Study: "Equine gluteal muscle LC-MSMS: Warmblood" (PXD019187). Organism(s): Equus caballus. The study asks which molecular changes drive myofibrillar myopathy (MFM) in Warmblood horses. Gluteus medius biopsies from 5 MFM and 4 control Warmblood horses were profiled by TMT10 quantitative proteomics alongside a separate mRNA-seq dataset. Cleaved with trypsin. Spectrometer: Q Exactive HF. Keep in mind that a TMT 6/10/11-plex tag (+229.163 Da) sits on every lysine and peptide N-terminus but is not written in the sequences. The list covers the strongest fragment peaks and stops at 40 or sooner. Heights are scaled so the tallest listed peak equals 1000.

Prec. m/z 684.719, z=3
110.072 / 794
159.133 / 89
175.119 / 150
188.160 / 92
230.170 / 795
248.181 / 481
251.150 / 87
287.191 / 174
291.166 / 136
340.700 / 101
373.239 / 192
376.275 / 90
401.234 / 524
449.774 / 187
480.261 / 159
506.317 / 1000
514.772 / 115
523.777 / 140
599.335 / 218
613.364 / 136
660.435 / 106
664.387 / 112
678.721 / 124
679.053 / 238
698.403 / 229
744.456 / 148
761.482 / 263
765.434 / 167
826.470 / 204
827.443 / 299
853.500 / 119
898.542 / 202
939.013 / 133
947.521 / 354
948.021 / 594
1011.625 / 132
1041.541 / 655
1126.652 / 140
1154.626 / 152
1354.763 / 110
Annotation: 110.07 is imm H, 175.12 is y1, 230.17 is whole tag, 251.15 is LH internal, 287.19 is b1, 373.24 is a2, 401.23 is b2, 449.77 is y6++, 506.32 is y7++, 599.34 is b4, 613.36 is y9++, 660.44 is y4, 678.72 is parent-H2O+++, 679.05 is parent-NH3+++, 698.40 is b5, 744.46 is y5-NH3, 761.48 is y5, 826.47 is y13++, 827.44 is b6, 898.54 is y6, 1011.63 is y7, 1041.54 is b8, 1126.65 is y8, 1154.63 is b9, 1354.76 is y10
Candidates, best first:
* GNPTVEVDLHTAKGR, probability 0.99
Mods: only the fixed ones; Elemental formula: C83[13C]8H152N24[15N]2O27; Theoretical neutral mass: 2051.1529 Da; Intensity explained: 72%; Bonds covered: 11 of 14; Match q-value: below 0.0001; From protein: Beta-enolase (ENO3, F7C959); Location: 30-44; Organism: Equus caballus